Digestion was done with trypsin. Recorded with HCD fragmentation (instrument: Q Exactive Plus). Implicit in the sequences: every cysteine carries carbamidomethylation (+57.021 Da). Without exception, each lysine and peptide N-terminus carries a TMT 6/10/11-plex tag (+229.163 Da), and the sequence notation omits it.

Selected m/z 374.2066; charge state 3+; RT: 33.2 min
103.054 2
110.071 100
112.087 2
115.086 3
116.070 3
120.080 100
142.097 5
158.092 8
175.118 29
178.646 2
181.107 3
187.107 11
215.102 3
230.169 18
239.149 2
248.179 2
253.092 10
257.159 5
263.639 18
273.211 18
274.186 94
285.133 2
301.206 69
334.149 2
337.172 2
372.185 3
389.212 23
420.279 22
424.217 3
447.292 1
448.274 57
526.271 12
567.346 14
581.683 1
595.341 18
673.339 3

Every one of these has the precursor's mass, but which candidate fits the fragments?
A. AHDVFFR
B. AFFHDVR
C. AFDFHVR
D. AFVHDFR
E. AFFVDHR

AFFHDVR, candidate B. The matched b and y ions number 2 for A, 11 for B, 7 for C, 5 for D and 8 for E.

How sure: firm, 99%
What each peak is: [(110.071, "imm(H)"), (112.087, "imm(R-NH3)"), (120.080, "imm(F)"), (158.092, "y1-NH3"), (175.118, "y1"), (187.107, "int. DV-CO"), (215.102, "int. DV"), (230.169, "tag ion"), (253.092, "int. HD"), (257.159, "y2-NH3"), (263.639, "y4^2+"), (273.211, "a1"), (274.186, "y2"), (285.133, "int. FH"), (301.206, "b1"), (337.172, "y5^2+"), (372.185, "y3-NH3"), (389.212, "y3"), (420.279, "a2"), (424.217, "b5^2+"), (448.274, "b2"), (526.271, "y4"), (567.346, "a3"), (595.341, "b3"), (673.339, "y5")]